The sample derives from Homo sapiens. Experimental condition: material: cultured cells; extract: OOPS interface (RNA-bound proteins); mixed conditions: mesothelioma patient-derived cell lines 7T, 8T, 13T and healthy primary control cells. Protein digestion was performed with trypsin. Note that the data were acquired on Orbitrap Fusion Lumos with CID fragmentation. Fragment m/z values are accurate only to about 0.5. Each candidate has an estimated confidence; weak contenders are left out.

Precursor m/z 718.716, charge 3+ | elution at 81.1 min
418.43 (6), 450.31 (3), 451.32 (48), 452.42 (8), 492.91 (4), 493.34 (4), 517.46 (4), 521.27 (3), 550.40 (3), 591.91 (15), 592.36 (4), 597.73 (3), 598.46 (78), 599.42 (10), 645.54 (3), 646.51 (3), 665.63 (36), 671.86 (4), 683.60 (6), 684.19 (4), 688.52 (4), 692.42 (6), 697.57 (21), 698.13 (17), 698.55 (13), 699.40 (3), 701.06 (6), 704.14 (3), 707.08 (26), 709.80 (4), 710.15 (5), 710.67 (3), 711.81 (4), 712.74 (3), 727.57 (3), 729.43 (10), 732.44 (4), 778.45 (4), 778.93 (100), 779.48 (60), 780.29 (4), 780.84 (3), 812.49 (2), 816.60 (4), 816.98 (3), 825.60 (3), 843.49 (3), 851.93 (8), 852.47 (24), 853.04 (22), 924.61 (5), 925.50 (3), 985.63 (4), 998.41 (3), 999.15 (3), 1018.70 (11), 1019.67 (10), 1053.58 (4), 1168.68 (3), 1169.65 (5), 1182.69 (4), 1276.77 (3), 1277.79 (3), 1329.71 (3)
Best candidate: [TMTpro]-TAC[Carbamidomethyl]TSVEEFQVFK[TMTpro], 0.99
Mods: a TMTpro tag on the N-terminus, carbamidomethylation on C3 and a TMTpro tag on K13 | Molecular formula: C84[13C]14H154N18[15N]4O29S | Calculated monoisotopic mass: 2153.1324 Da | Intensity explained: 53% | Cleavages seen: 6 of 12 | Protein match: Transcription termination factor 4, mitochondrial (MTERF4, Q7Z6M4) | Location: 305-317 | Taxon: Homo sapiens | Order not shown by the fragments: T1-V6, F9-Q10
Peak identities:
418.43 6 unknown
450.31 3 unknown
451.32 48 y1+
452.42 8 y1+ 13C
492.91 4 unknown
493.34 4 unknown
517.46 4 unknown
521.27 3 unknown
550.40 3 unknown
591.91 15 b8++
592.36 4 unknown
597.73 3 unknown
598.46 78 y2+
599.42 10 y2+ 13C
645.54 3 unknown
646.51 3 unknown
665.63 36 y8++ or b9++
671.86 4 unknown
683.60 6 unknown
684.19 4 unknown
688.52 4 unknown
692.42 6 unknown
697.57 21 y3+
698.13 17 unknown
698.55 13 unknown
699.40 3 unknown
701.06 6 unknown
704.14 3 unknown
707.08 26 unknown
709.80 4 unknown
710.15 5 unknown
710.67 3 unknown
711.81 4 unknown
712.74 3 unknown
727.57 3 unknown
729.43 10 b10++
732.44 4 unknown
778.45 4 unknown
778.93 100 b11++
779.48 60 unknown
780.29 4 unknown
780.84 3 unknown
812.49 2 unknown
816.60 4 unknown
816.98 3 unknown
825.60 3 unknown
843.49 3 unknown
851.93 8 unknown
852.47 24 b12++
853.04 22 unknown
924.61 5 b6+
925.50 3 b6+ 13C
985.63 4 unknown
998.41 3 unknown
999.15 3 unknown
1018.70 11 unknown
1019.67 10 unknown
1053.58 4 b7+
1168.68 3 unknown
1169.65 5 unknown
1182.69 4 b8+
1276.77 3 unknown
1277.79 3 unknown
1329.71 3 unknown